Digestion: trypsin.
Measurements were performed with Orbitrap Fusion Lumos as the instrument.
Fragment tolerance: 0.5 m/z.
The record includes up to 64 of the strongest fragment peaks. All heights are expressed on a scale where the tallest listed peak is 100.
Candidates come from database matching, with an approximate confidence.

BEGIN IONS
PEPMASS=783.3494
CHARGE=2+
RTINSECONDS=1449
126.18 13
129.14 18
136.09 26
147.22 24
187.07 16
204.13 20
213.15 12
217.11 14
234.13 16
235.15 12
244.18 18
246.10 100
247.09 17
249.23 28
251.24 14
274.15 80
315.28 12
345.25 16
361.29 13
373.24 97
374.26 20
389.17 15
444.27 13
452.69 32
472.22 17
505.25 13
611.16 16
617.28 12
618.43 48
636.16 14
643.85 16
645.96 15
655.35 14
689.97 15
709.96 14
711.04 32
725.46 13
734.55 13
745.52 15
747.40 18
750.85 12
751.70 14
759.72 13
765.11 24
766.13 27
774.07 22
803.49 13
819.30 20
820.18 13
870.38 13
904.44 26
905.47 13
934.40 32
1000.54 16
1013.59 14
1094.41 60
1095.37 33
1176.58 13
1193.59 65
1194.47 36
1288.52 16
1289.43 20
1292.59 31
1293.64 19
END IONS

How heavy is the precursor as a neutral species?
It comes to 1564.684 Da, via (m/z − 1.00728) × 2.

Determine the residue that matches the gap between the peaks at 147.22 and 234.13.
The peaks are 86.91 apart, matching serine (S) with residue mass 87.03.

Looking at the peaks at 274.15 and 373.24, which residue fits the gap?
Observed difference: 99.09. Matching residue: valine (V). Residue mass: 99.07.

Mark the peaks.
y1 +K: 147.22
y2 +S: 234.13
y6: 618.43
y8 +SN: 819.30
y9 +D: 934.40
y10 +C[Carbamidomethyl]: 1094.41
y11 +V: 1193.59
y12 +V: 1292.59
b2 +C[Carbamidomethyl]L: 274.15
b3 +V: 373.24
b4 +V: 472.22
b6 +C[Carbamidomethyl]D: 747.40
y1-H2O: 129.14
y2-NH3: 217.11
y11-NH3: 1176.58
a2: 246.10
a3: 345.25
a4: 444.27
b3 isotope: 374.26
y8 isotope: 820.18
y10 isotope: 1095.37
y11 isotope: 1194.47
y12 isotope: 1293.64

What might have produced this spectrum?
#1 C[Carbamidomethyl]LVVC[Carbamidomethyl]DSNPATDSK (very strong, 99%)

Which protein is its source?
Cerebellin-4 (CBLN4, Q9NTU7), residues 40 to 53.

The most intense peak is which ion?
m/z 246.10 is labelled a2, which refers to the first 2 residues (CL), charge 1+, minus CO.